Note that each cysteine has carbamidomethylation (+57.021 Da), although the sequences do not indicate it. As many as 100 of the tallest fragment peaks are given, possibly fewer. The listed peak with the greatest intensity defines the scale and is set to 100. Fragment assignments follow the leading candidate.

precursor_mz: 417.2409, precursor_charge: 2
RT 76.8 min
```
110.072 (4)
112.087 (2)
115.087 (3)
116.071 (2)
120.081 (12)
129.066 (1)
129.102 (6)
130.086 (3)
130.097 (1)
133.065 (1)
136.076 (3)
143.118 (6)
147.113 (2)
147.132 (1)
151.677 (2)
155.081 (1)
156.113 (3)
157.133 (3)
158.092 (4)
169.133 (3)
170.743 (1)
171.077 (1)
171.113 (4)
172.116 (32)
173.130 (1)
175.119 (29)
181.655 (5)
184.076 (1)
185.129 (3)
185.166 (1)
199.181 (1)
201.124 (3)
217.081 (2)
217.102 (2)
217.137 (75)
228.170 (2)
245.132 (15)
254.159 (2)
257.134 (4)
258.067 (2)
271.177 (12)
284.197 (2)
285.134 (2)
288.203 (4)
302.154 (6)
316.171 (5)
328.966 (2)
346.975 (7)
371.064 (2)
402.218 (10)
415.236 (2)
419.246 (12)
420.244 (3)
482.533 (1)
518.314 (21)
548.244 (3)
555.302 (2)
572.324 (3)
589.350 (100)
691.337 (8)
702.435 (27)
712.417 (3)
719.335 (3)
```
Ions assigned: y1 = 175.119, y2 = 288.203, y3 = 419.246, y4 = 518.314, y5 = 589.350, y6 = 702.435, b2 = 245.132, b3 = 316.171, b4 = 415.236, y1-NH3 = 158.092, y2-NH3 = 271.177, y3-NH3 = 402.218, y5-NH3 = 572.324, a2 = 217.137, int AV-CO = 143.118, int LA-CO = 157.133, int AV = 171.113, int LA = 185.129, int LAV = 284.197, int AVM = 302.154, imm R-NH3 = 112.087
Call: MLAVMLR [very strong, 99%]
Molecular formula: C36H68N10O8S2 | Calculated mass: 832.4663 Da | Mass error: +1.1 ppm | Matched intensity: 71% | Bonds covered: 6 of 6 | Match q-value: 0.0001 | Precursor neutral mass: 832.467 Da | Order taken from the database: none

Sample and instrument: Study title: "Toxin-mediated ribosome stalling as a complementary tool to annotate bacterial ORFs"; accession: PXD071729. The sample material stems from Mycobacterium tuberculosis H37Rv. The sample was digested using trypsin. The instrument was Orbitrap Eclipse.